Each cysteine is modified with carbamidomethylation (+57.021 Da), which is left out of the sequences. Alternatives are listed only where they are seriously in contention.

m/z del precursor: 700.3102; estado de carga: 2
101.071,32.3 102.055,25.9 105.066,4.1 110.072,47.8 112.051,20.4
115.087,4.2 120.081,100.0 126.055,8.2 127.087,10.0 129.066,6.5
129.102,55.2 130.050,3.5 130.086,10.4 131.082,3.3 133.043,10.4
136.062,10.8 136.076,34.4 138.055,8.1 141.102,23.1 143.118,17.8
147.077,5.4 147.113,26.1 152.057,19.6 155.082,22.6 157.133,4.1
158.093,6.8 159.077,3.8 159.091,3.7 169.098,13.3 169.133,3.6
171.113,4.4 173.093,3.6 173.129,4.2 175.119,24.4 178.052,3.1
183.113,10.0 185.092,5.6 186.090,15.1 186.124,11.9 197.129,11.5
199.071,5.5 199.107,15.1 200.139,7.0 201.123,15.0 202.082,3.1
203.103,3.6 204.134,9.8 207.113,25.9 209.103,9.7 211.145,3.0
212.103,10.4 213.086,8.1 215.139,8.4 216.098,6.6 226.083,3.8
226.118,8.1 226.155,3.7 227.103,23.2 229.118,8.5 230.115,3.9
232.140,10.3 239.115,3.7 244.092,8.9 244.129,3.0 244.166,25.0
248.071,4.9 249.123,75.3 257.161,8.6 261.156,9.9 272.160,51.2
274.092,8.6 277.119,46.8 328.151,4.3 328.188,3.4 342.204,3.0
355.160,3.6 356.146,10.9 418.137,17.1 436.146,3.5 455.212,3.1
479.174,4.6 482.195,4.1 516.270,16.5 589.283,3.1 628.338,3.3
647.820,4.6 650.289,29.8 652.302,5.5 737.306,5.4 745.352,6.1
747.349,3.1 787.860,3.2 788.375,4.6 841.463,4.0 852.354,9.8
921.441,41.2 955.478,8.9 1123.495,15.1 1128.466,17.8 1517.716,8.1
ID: unassigned

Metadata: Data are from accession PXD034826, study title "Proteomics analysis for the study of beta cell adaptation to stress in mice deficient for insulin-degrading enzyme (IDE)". Sample species: Mus musculus. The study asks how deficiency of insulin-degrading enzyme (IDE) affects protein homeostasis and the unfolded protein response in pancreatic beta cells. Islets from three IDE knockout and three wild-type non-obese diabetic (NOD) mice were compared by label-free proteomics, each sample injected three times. The sample: strain: NOD; material: pancreatic islets. Protein cleavage by trypsin. MS instrument: timsTOF. Fragments with a clear isotope pattern were recalculated as singly charged ions.